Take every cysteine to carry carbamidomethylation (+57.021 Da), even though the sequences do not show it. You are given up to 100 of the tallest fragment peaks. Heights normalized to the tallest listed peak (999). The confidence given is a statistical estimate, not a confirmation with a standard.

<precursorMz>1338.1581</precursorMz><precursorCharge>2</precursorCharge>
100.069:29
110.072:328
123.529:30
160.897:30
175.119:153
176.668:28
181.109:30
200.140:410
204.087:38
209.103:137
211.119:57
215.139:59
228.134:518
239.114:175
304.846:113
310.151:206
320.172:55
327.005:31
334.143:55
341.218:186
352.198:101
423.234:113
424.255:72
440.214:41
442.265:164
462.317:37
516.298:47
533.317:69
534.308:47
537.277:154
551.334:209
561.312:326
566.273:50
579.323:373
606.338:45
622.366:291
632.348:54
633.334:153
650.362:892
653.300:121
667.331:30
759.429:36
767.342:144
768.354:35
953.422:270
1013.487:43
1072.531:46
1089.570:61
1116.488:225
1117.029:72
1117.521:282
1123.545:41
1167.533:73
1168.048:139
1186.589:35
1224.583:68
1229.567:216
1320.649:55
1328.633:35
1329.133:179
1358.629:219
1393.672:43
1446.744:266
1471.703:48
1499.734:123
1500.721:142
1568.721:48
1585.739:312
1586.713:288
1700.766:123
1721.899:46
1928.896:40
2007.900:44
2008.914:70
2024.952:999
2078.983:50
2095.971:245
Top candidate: NIITHAPNLDNIELYWNSYNNR selected as M+1
Est. probability: 90%
Intensity explained: 80%; Backbone bonds with an ion: 16 of 21; Source protein: Protein NDRG2 (NDRG2, Q9UN36); Position in protein: 219-240; Precursor neutral mass: 2674.302 Da (M+1 peak); Order not shown by the fragments: N1-I2, P7-L9, Y19-N21
Peak identities:
175.119	y1
566.273	y4
653.300	y5
767.342	y6
953.422	y7
1116.488	y8
1229.567	y9
1358.629	y10
1471.703	y11
1585.739	y12
1700.766	y13
2024.952	y16
2095.971	y17
1117.029	y18(2+)
228.134	b2
341.218	b3
442.265	b4
579.323	b5
650.362	b6
1089.570	b10
1721.899	b15
1568.721	y12-NH3
2007.900	y16-NH3
2078.983	y17-NH3
424.255	b4-H2O
561.312	b5-H2O
632.348	b6-H2O
633.334	b6-NH3
1072.531	b10-NH3
1186.589	b11-NH3
200.140	a2
551.334	a5
622.366	a6
1328.633	p-H2O(2+)
1329.133	p-NH3(2+)
181.109	int(HA-CO)
209.103	int(HA)
211.119	int(TH-CO)
215.139	int(IT)
239.114	int(TH)
310.151	int(THA)
352.198	int(ITH)
423.234	int(ITHA)
440.214	int(PNLD)
110.072	Imm-H
1117.521	y18(2+) M+1
2008.914	y16-NH3 M+1

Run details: Species sampled: Homo sapiens. Sample details: material: liver tissue; method: LC-MS/MS, Q Exactive HF. For digestion, trypsin was used. The data were collected using HCD fragmentation.